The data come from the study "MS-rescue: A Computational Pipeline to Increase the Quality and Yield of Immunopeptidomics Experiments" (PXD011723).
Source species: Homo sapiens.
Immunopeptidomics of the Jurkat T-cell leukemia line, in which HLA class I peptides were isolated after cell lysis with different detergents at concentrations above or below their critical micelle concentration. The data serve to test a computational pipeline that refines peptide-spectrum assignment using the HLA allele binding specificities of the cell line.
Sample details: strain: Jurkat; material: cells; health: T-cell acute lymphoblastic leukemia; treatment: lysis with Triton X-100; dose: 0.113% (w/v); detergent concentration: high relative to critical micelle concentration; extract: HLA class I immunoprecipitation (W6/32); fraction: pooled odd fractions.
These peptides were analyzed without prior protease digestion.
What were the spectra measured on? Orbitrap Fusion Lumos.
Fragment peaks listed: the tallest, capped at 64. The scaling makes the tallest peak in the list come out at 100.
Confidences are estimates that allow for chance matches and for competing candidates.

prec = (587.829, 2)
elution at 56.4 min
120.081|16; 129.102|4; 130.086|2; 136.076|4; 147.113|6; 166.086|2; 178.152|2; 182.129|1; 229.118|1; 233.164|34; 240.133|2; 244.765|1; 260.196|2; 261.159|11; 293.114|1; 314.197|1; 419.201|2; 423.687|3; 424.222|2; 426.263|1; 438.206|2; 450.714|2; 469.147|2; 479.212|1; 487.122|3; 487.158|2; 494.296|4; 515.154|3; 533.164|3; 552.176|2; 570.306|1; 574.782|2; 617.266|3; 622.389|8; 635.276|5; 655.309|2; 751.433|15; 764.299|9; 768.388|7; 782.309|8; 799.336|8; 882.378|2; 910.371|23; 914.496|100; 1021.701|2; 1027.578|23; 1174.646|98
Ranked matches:
1. FLYEKSFLK, probability 0.99
Elemental formula: C59H87N11O14
Share of listed intensity explained: 77%
Backbone bonds with an ion: 8 of 8
From protein: GDNF-inducible zinc finger protein 1 (GZF1, Q9H116)
Location: 326-334
Precursor neutral mass: 1173.643 Da
Stretches of unproven order: none
Peak assignments: 914.496 (y7); 1174.646 (p); 233.164 (a2); 1027.578 (y8); 120.081 (imm F); 751.433 (y6); 261.159 (b2); 622.389 (y5); 768.388 (b6); 147.113 (y1); 129.102 (y1-H2O); 494.296 (y4); 136.076 (imm Y); 130.086 (y1-NH3); 260.196 (y2); 424.222 (b3); 293.114 (int(YE))